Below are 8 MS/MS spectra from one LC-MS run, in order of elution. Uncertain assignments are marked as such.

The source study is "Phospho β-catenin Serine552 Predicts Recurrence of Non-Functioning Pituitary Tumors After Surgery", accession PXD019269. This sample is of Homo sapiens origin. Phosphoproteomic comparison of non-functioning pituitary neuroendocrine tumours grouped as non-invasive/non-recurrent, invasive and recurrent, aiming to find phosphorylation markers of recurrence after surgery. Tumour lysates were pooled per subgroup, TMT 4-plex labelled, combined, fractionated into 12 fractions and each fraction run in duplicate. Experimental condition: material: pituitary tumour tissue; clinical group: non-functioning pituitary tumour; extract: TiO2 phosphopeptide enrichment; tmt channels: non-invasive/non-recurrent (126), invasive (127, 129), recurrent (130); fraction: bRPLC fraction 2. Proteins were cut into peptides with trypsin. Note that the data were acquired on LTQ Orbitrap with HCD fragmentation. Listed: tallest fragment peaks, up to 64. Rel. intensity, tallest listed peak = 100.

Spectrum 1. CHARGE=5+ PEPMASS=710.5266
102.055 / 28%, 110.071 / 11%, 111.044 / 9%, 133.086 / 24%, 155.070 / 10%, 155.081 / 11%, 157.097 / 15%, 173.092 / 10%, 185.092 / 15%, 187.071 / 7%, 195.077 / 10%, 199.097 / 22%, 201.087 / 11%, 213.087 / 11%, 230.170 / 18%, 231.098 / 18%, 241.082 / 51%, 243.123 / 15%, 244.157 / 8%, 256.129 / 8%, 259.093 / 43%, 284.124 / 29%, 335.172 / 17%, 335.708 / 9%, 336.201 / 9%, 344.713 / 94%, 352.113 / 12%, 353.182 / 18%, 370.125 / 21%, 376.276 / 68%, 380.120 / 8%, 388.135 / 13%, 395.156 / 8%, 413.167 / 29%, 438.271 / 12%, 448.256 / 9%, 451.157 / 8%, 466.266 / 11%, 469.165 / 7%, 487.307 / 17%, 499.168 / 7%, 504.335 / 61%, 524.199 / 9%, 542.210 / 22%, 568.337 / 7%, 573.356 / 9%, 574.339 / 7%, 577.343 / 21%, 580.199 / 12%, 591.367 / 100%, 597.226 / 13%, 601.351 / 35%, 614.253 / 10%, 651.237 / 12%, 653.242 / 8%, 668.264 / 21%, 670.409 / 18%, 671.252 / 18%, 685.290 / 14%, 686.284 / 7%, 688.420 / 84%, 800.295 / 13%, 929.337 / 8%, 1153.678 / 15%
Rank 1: AEGNNQAPGEEEEEEEEATNTHPPASLPSQK(tmt) 90%
Modified residues: a TMT 6/10/11-plex tag on K31
Protein's organism: Homo sapiens
Fragment assignments:
mz,ion
376.276,y1 +K(tmt)
504.335,y2 +Q
591.367,y3 +S
688.420,y4 +P
344.713,y4++
1153.678,y9
577.343,y9++
201.087,b2 +AE
614.253,b6
685.290,b7 +A
487.307,y2-NH3
244.157,y2-NH3++
573.356,y3-H2O
574.339,y3-NH3
670.409,y4-H2O
335.708,y4-H2O++
336.201,y4-NH3++
568.337,y9-H2O++
469.165,b5-NH3
597.226,b6-NH3
668.264,b7-NH3
173.092,a2
155.081,PG internal
157.097,PS-CO internal
185.092,PS internal
187.071,EG internal
231.098,EE-CO internal
241.082,EE-H2O internal
256.129,PAS internal
259.093,EE internal
284.124,PGE internal
353.182,PPAS internal
370.125,EEE-H2O internal
388.135,EEE internal
413.167,PGEE internal
466.266,PPASL internal
542.210,PGEEE internal
671.252,PGEEEE internal
102.055,immonium E
110.071,immonium H
230.170,cleaved tag

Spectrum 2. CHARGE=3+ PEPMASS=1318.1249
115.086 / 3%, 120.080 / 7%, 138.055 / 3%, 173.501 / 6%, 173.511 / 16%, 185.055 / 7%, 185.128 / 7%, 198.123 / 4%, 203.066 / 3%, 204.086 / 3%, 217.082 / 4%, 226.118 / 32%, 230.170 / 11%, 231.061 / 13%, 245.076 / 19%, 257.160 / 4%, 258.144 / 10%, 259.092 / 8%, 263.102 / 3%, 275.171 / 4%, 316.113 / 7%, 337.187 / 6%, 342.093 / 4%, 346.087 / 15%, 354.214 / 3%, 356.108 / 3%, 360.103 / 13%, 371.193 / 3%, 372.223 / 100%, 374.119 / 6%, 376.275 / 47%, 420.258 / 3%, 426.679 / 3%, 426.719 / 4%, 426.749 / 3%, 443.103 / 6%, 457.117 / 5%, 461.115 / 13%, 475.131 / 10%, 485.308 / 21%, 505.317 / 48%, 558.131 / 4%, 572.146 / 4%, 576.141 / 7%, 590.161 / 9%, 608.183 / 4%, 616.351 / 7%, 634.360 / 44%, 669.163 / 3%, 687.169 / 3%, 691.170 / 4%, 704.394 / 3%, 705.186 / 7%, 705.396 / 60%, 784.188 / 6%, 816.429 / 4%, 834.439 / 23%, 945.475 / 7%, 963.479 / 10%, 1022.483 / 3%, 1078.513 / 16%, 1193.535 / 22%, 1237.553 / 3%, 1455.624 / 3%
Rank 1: LAADEDDDDDDEEDDDEDDDDDDFDDEEAEEK(tmt) 90%
Modified residues: a TMT 6/10/11-plex tag on K32
Protein's organism: Homo sapiens
Fragment assignments:
mz,ion
376.275,y1 +K(tmt)
505.317,y2 +E
634.360,y3 +E
705.396,y4 +A
834.439,y5 +E
963.479,y6 +E
1078.513,y7 +D
1193.535,y8 +D
1455.624,y10 +DF
185.128,b2 +LA
371.193,b4 +AD
616.351,y3-H2O
816.429,y5-H2O
945.475,y6-H2O
203.066,DD-CO internal
217.082,DE-CO internal
231.061,DD internal
245.076,DE internal
259.092,EE internal
263.102,DF internal
316.113,ADE internal
342.093,DED-H2O internal
346.087,DDD internal
356.108,DEE-H2O internal
360.103,DED internal
374.119,DEE internal
461.115,DDDD internal
475.131,DEDD internal
120.080,immonium F
230.170,cleaved tag

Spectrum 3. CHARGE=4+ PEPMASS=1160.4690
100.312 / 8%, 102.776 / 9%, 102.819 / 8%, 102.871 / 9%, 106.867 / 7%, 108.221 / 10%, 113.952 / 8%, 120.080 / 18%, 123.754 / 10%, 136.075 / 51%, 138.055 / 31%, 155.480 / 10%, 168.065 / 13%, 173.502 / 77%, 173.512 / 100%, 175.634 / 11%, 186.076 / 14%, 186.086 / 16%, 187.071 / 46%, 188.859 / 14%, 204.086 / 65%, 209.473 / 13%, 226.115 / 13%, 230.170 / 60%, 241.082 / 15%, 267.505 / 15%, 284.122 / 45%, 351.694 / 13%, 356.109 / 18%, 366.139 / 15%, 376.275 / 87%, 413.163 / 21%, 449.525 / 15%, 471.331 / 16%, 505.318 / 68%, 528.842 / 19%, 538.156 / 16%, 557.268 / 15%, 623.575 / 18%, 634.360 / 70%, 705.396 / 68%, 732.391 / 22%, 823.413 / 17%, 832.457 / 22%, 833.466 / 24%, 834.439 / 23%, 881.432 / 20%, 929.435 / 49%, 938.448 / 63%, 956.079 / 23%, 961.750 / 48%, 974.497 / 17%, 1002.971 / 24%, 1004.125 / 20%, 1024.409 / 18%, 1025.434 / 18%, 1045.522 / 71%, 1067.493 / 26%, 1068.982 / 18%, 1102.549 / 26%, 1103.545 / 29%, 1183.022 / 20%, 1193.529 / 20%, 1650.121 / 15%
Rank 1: (tmt)-VK(tmt)LAADEDDDDDDEEDDDEDDDDDDFDDEEAEEK(tmt) isolated at M+1 90%
Modified residues: a TMT 6/10/11-plex tag on the N-terminus, a TMT 6/10/11-plex tag on K2 and a TMT 6/10/11-plex tag on K34
Protein's organism: Homo sapiens
Fragment assignments:
mz,ion
376.275,y1 +K(tmt)
505.318,y2 +E
634.360,y3 +E
705.396,y4 +A
834.439,y5 +E
1193.529,y8 +DDE
471.331,b5++
528.842,b6++ +D
823.413,b11++
938.448,b13++ +DD
1002.971,b14++ +E
1067.493,b15++ +E
929.435,b13-H2O++
120.080,immonium F
230.170,cleaved tag

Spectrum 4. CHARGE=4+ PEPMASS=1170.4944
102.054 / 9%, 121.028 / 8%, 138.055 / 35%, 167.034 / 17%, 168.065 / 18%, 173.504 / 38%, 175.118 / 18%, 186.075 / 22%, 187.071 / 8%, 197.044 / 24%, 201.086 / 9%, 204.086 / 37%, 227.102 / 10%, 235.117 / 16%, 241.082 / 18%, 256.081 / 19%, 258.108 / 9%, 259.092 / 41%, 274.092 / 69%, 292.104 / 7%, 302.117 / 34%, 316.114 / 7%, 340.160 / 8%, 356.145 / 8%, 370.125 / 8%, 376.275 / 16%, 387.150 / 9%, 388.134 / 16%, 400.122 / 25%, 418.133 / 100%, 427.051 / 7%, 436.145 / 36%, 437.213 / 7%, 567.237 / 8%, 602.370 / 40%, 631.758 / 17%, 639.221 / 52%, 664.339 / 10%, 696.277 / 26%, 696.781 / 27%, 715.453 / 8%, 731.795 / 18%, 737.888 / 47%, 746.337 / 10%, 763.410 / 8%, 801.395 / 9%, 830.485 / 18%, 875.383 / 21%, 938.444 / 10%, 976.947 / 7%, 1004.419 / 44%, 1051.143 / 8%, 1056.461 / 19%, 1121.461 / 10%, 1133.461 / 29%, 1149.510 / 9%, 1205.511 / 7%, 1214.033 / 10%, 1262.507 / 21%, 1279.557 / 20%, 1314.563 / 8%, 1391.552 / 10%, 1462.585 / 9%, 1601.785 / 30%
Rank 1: (tmt)-EEEEEEEEEAEAGEEAVPEEEGPT(ph)VVLNPHPS(ph)LGY(ph)K(tmt) 30%
Fragment assignments:
mz,ion
376.275,y1 +K(tmt)
746.337,b4
875.383,b5 +E
1004.419,b6 +E
1133.461,b7 +E
1262.507,b8 +E
1391.552,b9 +E
1462.585,b10 +A
102.054,immonium E

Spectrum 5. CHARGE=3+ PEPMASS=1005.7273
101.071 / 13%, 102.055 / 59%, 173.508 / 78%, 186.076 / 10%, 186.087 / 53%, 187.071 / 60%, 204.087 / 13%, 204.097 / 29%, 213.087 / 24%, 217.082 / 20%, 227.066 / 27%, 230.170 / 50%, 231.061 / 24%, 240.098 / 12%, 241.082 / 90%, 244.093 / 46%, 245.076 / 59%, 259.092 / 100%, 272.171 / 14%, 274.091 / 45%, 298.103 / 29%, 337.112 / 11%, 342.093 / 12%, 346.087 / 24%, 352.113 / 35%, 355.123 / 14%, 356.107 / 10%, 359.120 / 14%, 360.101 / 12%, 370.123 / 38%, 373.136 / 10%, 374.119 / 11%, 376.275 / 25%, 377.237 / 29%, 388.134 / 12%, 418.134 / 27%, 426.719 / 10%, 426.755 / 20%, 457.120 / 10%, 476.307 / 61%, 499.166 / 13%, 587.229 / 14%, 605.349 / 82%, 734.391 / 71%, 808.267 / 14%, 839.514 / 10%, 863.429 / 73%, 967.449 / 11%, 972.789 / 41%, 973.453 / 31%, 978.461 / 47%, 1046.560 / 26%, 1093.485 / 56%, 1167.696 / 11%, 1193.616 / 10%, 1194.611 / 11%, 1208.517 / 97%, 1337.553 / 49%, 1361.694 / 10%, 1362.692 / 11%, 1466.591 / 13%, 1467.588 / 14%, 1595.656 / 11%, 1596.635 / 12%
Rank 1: (tmt)-FVEEEDDDEEEEEENLDDQDEQG 99%
Modified residues: a TMT 6/10/11-plex tag on the N-terminus
Protein's organism: Homo sapiens
Fragment assignments:
mz,ion
204.097,y2 +QG
377.237,b1 +(tmt)-F
476.307,b2 +V
605.349,b3 +E
734.391,b4 +E
863.429,b5 +E
978.461,b6 +D
1093.485,b7 +D
1208.517,b8 +D
1337.553,b9 +E
1466.591,b10 +E
1595.656,b11 +E
186.087,y2-H2O
187.071,y2-NH3
342.093,EDD-H2O internal
346.087,DDD internal
355.123,EEN-H2O internal
356.107,EED-H2O internal
359.120,DDQ internal
360.101,EDD internal
370.123,EEE-H2O internal
373.136,EEN internal
374.119,EED internal
388.134,EEE internal
101.071,immonium Q
102.055,immonium E
230.170,cleaved tag
1467.588,b10 iso1

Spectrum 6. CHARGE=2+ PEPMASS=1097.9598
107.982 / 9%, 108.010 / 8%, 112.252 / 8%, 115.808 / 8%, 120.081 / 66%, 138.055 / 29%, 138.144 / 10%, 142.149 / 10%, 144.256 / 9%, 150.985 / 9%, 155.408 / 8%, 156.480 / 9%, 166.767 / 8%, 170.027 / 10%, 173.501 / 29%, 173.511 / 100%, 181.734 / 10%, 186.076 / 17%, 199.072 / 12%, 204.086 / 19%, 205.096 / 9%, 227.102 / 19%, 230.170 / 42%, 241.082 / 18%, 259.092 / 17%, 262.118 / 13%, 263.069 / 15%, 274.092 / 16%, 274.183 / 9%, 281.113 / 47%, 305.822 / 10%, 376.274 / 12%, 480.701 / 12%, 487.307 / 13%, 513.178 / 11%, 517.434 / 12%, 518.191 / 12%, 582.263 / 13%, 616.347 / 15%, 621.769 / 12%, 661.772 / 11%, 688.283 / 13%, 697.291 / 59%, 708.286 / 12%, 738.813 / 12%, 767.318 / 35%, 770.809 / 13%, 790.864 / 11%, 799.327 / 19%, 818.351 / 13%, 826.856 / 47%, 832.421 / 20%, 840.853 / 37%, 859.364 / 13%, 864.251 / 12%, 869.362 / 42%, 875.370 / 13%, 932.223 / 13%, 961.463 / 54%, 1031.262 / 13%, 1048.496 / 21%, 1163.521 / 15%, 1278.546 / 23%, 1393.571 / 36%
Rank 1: K(tmt)EESEESDDDM(ox)GFGLFD 75%; (tmt)-KEESEESDDDM(ox)GFGLFD 20%
Positional isomers that this scan does not fully resolve.
Fragment assignments (top candidate):
mz,ion
281.113,y2 +FD
487.307,b2 +K(tmt)E
616.347,b3 +E
832.421,b5 +SE
961.463,b6 +E
1048.496,b7 +S
1163.521,b8 +D
582.263,b8++
1278.546,b9 +D
1393.571,b10 +D
697.291,b10++
770.809,b11++ +M(ox)
688.283,b10-H2O++
262.118,GFG internal
120.081,immonium F
230.170,cleaved tag

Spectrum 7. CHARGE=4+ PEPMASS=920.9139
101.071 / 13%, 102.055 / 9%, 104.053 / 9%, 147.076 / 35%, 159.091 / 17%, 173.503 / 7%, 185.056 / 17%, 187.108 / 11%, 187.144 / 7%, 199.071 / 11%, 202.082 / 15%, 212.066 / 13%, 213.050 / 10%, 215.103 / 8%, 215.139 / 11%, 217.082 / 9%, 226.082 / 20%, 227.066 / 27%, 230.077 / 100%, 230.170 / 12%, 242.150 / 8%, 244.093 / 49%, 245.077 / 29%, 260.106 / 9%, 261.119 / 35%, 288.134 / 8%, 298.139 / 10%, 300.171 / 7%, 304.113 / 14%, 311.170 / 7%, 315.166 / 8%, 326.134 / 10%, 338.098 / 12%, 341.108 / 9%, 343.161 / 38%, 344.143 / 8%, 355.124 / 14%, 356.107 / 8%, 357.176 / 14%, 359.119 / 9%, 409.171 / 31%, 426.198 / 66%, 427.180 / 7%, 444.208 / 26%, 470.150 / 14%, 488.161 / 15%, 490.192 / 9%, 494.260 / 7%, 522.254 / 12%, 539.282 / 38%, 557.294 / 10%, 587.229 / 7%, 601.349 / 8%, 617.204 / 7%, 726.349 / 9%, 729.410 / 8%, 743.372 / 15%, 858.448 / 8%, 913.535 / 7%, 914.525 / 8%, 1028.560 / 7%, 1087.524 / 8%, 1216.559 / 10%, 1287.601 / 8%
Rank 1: DNLTLWTSDMQGDGEEQNK(tmt)EALQDVEDENQ 60%
Fragment assignments:
mz,ion
147.076,y1 +Q
261.119,y2 +N
230.077,b2 +DN
343.161,b3 +L
444.208,b4 +T
557.294,b5 +L
743.372,b6 +W
244.093,y2-NH3
488.161,y4-NH3
617.204,y5-NH3
212.066,b2-H2O
213.050,b2-NH3
326.134,b3-NH3
426.198,b4-H2O
427.180,b4-NH3
539.282,b5-H2O
726.349,b6-NH3
202.082,a2
315.166,a3
187.108,DV-CO internal
187.144,LT-CO internal
215.103,DV internal
215.139,LT internal
217.082,ED-CO internal
227.066,ED-H2O internal
242.150,LQ internal
245.077,ED internal
260.106,MQ internal
288.134,WT internal
300.171,LW internal
304.113,TSD internal
341.108,DEN-H2O internal
344.143,DVE internal
357.176,LQD internal
359.119,DEN internal
490.192,WTSD internal
601.349,NK(tmt)E internal
729.410,EQNK(tmt) internal
101.071,immonium Q
102.055,immonium E
104.053,immonium M
159.091,immonium W
230.170,cleaved tag

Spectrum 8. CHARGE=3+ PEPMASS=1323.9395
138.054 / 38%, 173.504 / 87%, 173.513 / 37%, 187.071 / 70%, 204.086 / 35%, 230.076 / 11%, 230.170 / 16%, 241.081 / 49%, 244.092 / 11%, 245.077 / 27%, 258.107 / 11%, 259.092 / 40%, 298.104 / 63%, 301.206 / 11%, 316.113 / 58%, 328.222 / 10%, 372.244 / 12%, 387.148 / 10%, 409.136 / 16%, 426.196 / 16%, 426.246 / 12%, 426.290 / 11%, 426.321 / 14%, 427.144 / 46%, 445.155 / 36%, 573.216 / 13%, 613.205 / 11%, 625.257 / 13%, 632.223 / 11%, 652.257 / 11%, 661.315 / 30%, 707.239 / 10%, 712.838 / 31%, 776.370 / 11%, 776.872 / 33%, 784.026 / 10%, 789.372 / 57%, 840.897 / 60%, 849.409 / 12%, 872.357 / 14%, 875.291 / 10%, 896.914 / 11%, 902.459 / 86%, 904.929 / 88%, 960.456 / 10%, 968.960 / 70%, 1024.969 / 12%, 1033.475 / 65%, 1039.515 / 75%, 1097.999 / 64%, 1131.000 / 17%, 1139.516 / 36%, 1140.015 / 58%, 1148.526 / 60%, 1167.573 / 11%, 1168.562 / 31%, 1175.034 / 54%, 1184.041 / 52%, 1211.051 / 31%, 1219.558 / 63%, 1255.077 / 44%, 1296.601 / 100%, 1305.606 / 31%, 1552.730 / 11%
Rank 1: (tmt)-AAC(cam)EQLHQ(deam)QQQQQQEETAAATLLLQGEEEGEED 70%; (tmt)-AAC(cam)EQLHQQ(deam)QQQQQEETAAATLLLQGEEEGEED 20%; (tmt)-AAC(cam)EQLHQQQ(deam)QQQQEETAAATLLLQGEEEGEED 5%
Positional isomers that this scan does not fully resolve.
Protein's organism: Homo sapiens
Fragment assignments (top candidate):
mz,ion
707.239,y6
301.206,b1 +(tmt)-A
372.244,b2 +A
661.315,b4 +C(cam)E
789.372,b5 +Q
902.459,b6 +L
1039.515,b7 +H
1168.562,b8 +Q(deam)
1296.601,b9 +Q
712.838,b10++ +Q
1552.730,b11 +Q
776.872,b11++
840.897,b12++ +Q
904.929,b13++ +Q
968.960,b14++ +Q
1033.475,b15++ +E
1097.999,b16++ +E
1148.526,b17++ +T
1184.041,b18++ +A
1219.558,b19++ +A
1255.077,b20++ +A
1305.606,b21++ +T
245.077,y2-H2O
875.291,y8-H2O
1024.969,b15-NH3++
1139.516,b17-H2O++
1140.015,b17-NH3++
1175.034,b18-H2O++
1211.051,b19-NH3++
187.071,GE internal
241.081,EE-H2O internal
258.107,EQ internal
259.092,EE internal
298.104,GEE-H2O internal
316.113,GEE internal
328.222,TLL internal
387.148,QEE internal
445.155,GEEE internal
230.170,cleaved tag